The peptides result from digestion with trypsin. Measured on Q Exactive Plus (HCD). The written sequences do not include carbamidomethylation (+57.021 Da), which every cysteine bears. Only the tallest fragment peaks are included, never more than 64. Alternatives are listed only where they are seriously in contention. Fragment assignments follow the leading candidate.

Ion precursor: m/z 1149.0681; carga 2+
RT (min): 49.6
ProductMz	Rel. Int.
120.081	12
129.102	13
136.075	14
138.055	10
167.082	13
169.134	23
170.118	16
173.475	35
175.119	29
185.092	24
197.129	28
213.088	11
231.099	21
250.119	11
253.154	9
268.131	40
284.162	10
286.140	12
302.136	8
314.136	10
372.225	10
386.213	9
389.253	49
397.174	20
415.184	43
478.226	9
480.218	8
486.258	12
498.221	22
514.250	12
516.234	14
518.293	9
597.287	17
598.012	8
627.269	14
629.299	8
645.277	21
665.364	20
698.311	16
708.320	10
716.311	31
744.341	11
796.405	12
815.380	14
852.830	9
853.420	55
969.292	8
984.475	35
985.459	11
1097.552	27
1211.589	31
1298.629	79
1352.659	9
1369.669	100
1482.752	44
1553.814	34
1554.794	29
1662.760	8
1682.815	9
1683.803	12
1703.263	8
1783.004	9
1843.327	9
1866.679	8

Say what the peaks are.
175.12 y1+ +R, 389.25 y2+ +K[hydroxyisobutyryl], 518.29 y3+ +E, 665.36 y4+ +F, 796.41 y5+ +M, 853.42 y6+ +G, 984.48 y7+ +M, 1097.55 y8+ +L, 1211.59 y9+ +N, 1298.63 y10+ +S, 1369.67 y11+ +A, 1482.75 y12+ +L, 1682.82 y14+ +EA, 197.13 b2+ +VP, 284.16 b3+ +S, 514.25 b5+ +TE, 744.34 b7+ +TE, 815.38 b8+ +A, 372.23 y2-NH3+, 1352.66 y11-NH3+, 597.29 b6-H2O+, 169.13 a2+, 486.26 a5+, 167.08 internal PS-H2O, 185.09 internal PS, 213.09 internal TE-H2O, 231.10 internal TE, 268.13 internal PST-H2O, 286.14 internal PST, 302.14 internal TEA, 415.18 internal PSTE, 516.23 internal PSTET, 645.28 internal PSTETE, 120.08 imm. F

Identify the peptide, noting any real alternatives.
{"VPSTETEALASNLMGMFEK[hydroxyisobutyryl]R": "fairly confident"}

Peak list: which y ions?
y1, y2, y3, y4, y5, y6, y7, y8, y9, y10, y11, y12 and y14.